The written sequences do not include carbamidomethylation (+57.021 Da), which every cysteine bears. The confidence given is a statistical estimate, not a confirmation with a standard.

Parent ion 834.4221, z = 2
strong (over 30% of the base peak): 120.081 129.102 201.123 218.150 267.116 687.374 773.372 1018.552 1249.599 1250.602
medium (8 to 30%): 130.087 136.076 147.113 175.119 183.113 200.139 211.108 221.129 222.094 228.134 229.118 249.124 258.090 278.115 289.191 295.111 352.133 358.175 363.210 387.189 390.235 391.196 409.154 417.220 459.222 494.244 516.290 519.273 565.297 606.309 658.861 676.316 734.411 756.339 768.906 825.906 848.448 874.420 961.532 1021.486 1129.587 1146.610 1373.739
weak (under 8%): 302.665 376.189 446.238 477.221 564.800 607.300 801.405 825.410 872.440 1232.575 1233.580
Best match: MYGGLQGLNKSETAAK
Probability: 99%
Next best: none in contention
Error: -3.1 ppm | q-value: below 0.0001 | Protein match: phosphoglycerate mutase (2,3-diphosphoglycerate-dependent) (EmuJ_000799500, A0A068YDW9) | Protein's organism: Echinococcus multilocularis | Precursor neutral mass: 1666.830 Da
Ions assigned:
147.113: y1
218.150: y2
289.191: y3
390.235: y4
519.273: y5
606.309: y6
734.411: y7
848.448: y8
961.532: y9
1018.552: y10
1146.610: y11
658.861: y13(2+)
1373.739: y14
687.374: y14(2+)
768.906: y15(2+)
295.111: b2
352.133: b3
409.154: b4
129.102: y1-18
130.087: y1-17
200.139: y2-18
201.123: y2-17
1129.587: y11-17
564.800: y11-18(2+)
565.297: y11-17(2+)
267.116: a2
825.906: precursor-17(2+)
228.134: int LN
278.115: int YGG
391.196: int YGGL
459.222: int NKSE
136.076: imm Y

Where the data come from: Sample organism: Echinococcus multilocularis. Sample conditions: material: metacestode vesicle tissue; method: nanoLC C18, Q Exactive, data-dependent label-free. Digestion enzyme: trypsin. Dissociation method: HCD.